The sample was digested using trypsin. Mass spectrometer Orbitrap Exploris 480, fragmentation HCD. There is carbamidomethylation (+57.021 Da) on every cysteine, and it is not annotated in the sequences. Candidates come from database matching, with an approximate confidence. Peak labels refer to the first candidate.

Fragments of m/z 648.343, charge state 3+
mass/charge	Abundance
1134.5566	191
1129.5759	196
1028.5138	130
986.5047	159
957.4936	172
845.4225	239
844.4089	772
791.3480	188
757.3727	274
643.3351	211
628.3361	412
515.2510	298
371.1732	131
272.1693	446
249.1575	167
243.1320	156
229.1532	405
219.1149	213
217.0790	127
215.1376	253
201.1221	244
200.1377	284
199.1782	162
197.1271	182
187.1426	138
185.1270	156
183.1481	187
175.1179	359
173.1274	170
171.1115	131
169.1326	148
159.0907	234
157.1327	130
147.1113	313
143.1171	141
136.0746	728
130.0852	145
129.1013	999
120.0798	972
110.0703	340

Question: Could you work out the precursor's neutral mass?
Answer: Neutral mass = 3 × (m/z − 1.00728) = 1942.007 Da.

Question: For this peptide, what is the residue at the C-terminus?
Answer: Arginine, R.

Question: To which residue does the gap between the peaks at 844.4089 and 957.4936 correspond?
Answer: Subtraction gives 113.0847, which matches the residue mass of leucine or isoleucine (L/I) (113.0841).

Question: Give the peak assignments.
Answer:
175.12,y1+
272.17,y2+
515.25,y4+
628.34,y5+
757.37,y6+
844.41,y7+
957.49,y8+
1129.58,y10+
200.14,b2+
986.50,b9+
371.17,PCL internal

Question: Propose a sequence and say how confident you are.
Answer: AKMPCLITALSELNEPR
Assignment confidence: secure, 99%

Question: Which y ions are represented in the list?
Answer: y1, y2, y4, y5, y6, y7, y8 and y10.

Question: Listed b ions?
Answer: b2 and b9.